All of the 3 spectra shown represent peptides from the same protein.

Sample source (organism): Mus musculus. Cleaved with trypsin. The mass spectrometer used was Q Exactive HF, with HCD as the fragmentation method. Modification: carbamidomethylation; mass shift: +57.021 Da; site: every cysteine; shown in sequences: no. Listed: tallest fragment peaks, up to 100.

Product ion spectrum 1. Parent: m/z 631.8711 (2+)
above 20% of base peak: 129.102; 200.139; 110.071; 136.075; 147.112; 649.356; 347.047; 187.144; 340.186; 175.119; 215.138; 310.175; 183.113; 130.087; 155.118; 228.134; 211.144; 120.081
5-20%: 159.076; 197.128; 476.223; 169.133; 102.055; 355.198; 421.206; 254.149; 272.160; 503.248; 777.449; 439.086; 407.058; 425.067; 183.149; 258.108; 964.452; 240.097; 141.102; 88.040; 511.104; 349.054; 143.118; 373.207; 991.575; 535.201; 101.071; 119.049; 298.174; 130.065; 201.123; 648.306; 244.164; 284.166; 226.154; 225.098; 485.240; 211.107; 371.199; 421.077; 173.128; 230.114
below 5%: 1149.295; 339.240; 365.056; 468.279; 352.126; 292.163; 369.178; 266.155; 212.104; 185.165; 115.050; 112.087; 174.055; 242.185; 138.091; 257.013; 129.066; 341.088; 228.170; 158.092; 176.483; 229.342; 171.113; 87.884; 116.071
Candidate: TGITLKPLEYK
Probability correct: 99%
Identified fragments: {"102.055": "immonium E", "129.102": "y1-H2O", "130.087": "y1-NH3", "136.075": "immonium Y", "147.112": "y1", "159.076": "b2", "244.164": "a3", "254.149": "b3-H2O", "272.160": "b3", "292.163": "y2-H2O", "310.175": "y2", "339.240": "int(LKP)", "340.186": "int(PLE)", "355.198": "b4-H2O", "373.207": "b4", "421.206": "y3-H2O", "468.279": "b5-H2O", "503.248": "int(PLEY)", "649.356": "y5", "777.449": "y6", "991.575": "y8"}

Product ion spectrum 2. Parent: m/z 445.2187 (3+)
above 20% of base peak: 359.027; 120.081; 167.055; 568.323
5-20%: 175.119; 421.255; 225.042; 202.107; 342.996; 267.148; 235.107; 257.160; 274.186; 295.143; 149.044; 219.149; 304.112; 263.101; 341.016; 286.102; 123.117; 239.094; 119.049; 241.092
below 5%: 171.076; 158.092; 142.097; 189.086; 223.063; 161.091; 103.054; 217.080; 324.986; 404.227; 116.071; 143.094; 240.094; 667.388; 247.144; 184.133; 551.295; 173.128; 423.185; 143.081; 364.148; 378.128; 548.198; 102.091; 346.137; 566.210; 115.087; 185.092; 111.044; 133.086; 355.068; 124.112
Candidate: TSDFDTVFFVR
Probability correct: 99%
Identified fragments: {"120.081": "immonium F", "158.092": "y1-NH3", "161.091": "a2", "171.076": "b2-H2O", "175.119": "y1", "189.086": "b2", "257.160": "y2-NH3", "274.186": "y2", "286.102": "b3-H2O", "304.112": "b3", "346.137": "int(FDT-H2O)", "364.148": "int(FDT)", "378.128": "int(DFD)", "404.227": "y3-NH3", "421.255": "y3", "548.198": "b5-H2O", "551.295": "y4-NH3", "566.210": "b5", "568.323": "y4", "667.388": "y5"}

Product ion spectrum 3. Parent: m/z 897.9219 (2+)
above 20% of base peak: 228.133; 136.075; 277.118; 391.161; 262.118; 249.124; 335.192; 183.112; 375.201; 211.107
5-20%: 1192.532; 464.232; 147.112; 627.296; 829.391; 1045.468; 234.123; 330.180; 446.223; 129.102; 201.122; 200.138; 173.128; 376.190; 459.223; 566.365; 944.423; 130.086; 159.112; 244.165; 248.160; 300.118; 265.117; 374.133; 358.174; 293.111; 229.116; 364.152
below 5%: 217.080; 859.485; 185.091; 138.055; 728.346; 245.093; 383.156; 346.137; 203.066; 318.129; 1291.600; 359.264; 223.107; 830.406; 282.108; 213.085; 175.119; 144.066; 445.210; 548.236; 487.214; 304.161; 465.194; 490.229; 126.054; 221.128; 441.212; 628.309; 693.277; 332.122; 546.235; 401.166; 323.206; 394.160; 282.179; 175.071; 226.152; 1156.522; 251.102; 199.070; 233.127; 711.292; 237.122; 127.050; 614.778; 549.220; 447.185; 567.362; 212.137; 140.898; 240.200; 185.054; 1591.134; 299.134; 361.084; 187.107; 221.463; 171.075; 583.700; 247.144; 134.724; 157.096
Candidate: INFEVFTDTTYESTK
Probability correct: 99%
Identified fragments: {"129.102": "y1-H2O", "130.086": "y1-NH3", "136.075": "immonium Y", "147.112": "y1", "199.070": "int(TD-H2O)", "200.138": "a2", "201.122": "int(EV-CO)", "211.107": "b2-NH3", "217.080": "int(TD)", "221.128": "int(FT-CO)", "228.133": "b2", "229.116": "int(EV)", "234.123": "int(NF-CO)", "237.122": "int(TY-CO)", "247.144": "int(VF)", "248.160": "y2", "249.124": "int(FT)", "262.118": "int(NF)", "265.117": "int(TY)", "277.118": "int(FE)", "293.111": "int(YE)", "300.118": "int(TDT-H2O)", "318.129": "int(TDT)", "335.192": "y3", "358.174": "b3-NH3", "375.201": "b3", "391.161": "int(NFE)", "394.160": "int(TYE)", "446.223": "y4-H2O", "464.232": "y4", "465.194": "int(FTDT)", "487.214": "b4-NH3", "490.229": "int(NFEV)", "627.296": "y5", "728.346": "y6", "829.391": "y7", "944.423": "y8", "1045.468": "y9", "1192.532": "y10", "1291.600": "y11"}

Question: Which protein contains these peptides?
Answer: Myosin-binding protein C, fast-type (Mybpc2, Q5XKE0).

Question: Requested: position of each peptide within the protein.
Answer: INFEVFTDTTYESTK (683-697), TSDFDTVFFVR (885-895), TGITLKPLEYK (1025-1035).

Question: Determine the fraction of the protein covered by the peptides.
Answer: 3% coverage, from 37 of 1136 residues.